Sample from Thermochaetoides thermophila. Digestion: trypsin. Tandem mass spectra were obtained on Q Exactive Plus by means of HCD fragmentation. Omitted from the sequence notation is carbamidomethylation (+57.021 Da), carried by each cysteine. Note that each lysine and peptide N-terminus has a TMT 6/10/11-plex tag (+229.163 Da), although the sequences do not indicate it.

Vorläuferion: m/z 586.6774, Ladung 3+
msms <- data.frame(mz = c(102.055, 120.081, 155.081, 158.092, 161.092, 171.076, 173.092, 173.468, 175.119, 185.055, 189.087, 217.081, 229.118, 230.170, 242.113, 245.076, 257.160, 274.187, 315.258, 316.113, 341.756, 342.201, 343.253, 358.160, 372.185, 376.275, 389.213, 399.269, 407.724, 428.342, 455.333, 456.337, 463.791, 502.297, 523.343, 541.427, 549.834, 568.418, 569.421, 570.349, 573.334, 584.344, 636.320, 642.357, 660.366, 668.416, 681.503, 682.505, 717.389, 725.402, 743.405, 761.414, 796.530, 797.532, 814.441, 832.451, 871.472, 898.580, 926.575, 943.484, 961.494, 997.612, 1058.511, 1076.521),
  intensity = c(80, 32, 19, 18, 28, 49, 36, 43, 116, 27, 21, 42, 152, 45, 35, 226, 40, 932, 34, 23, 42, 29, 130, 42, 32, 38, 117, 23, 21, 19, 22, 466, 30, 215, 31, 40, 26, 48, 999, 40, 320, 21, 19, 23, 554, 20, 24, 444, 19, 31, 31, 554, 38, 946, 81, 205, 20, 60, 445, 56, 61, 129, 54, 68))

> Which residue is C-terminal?
The residue is arginine (R).

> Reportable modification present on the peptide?
No, there is none to report.

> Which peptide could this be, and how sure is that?
ILILDEATSAIDVR, near certain

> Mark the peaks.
{"102.055": "Imm-E", "155.081": "int AT-H2O", "158.092": "y1-NH3", "161.092": "int TS-CO", "171.076": "int TS-H2O", "173.092": "int AT", "175.119": "y1", "189.087": "int TS", "217.081": "int DE-CO", "229.118": "int LD", "230.170": "intact tag", "245.076": "int DE", "257.160": "y2-NH3", "274.187": "y2", "315.258": "a1", "316.113": "int DEA", "342.201": "int ILD", "343.253": "b1", "358.160": "int LDE", "372.185": "y3-NH3", "389.213": "y3", "407.724": "y8-H2O++", "428.342": "a2", "456.337": "b2", "502.297": "y4", "541.427": "a3", "569.421": "b3", "573.334": "y5", "642.357": "y6-H2O", "660.366": "y6", "682.505": "b4", "743.405": "y7-H2O", "761.414": "y7", "797.532": "b5", "814.441": "y8-H2O", "832.451": "y8", "898.580": "a6", "926.575": "b6", "943.484": "y9-H2O", "961.494": "y9", "997.612": "b7", "1058.511": "y10-H2O", "1076.521": "y10"}

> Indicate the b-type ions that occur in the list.
b1, b2, b3, b4, b5, b6 and b7.

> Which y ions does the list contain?
y1, y2, y3, y4, y5, y6, y7, y8, y9 and y10.

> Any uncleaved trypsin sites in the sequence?
Missed cleavages: none.